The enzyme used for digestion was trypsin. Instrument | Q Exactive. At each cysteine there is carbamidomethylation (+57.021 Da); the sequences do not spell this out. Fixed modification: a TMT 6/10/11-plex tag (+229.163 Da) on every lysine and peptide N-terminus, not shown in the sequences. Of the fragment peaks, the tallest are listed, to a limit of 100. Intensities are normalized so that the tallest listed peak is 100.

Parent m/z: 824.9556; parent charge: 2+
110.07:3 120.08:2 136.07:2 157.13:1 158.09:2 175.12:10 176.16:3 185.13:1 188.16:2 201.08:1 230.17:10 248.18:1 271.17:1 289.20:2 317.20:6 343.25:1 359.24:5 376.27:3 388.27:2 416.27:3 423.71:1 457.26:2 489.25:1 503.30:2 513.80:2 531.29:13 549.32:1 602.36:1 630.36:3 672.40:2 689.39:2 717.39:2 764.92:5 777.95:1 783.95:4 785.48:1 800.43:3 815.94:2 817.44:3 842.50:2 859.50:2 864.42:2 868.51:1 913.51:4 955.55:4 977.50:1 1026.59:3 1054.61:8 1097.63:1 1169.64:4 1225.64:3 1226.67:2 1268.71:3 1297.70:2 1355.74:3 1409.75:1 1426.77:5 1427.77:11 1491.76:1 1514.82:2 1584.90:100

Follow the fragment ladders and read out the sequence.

The precursor, m/z 824.9556 with charge state 2+, has neutral mass 1647.897 Da.

Start at 19.018 (water plus a proton) and follow the y series from the C-terminus:
y1 175.12: +156.10 = R
y3 359.24: +184.12 = possibly A + L/I
y? 672.40: +313.16 = a gap that this step does not resolve
y? 785.48: +113.08 = L/I
From the final y ion to the whole peptide (MH+): 863.42 = a gap that this step does not resolve

b series (read from the N-terminus; start 1.007, a proton):
b1 317.20: +316.19 = S with the terminal +229.16
b2 416.27: +99.07 = V
b3 531.29: +115.02 = D
b4 630.36: +99.07 = V
b5 717.39: +87.03 = S
b6 864.42: +147.03 = M(+15.99)
b7 977.50: +113.08 = L/I

These steps get as far as SVDVSM(+15.99)L<313.16><184.12>R, leaving the gaps open. L is written for L/I.

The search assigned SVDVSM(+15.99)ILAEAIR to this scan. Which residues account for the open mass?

LAE accounts for the 313.16 gap (calc. 313.164).
AI accounts for the 184.12 gap (calc. 184.121).
Peptide mass: 1647.907 Da (calculated).

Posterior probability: 99%
Identified fragments: 158.09: y1-NH3, 175.12: y1, 230.17: intact tag, 271.17: y2-NH3, 289.20: a1, 317.20: b1, 359.24: y3, 388.27: a2, 416.27: b2, 503.30: a3, 531.29: b3, 602.36: a4, 630.36: b4, 672.40: y6, 689.39: a5, 717.39: b5, 785.48: y7, 800.43: b6-CH4SO, 815.94: precursor-H2O++, 864.42: b6, 868.51: y8-CH4SO, 913.51: b7-CH4SO, 955.55: y9-CH4SO, 977.50: b7, 1026.59: b8-CH4SO, 1054.61: y10-CH4SO, 1097.63: b9-CH4SO, 1169.64: y11-CH4SO, 1226.67: b10-CH4SO, 1268.71: y12-CH4SO, 1297.70: b11-CH4SO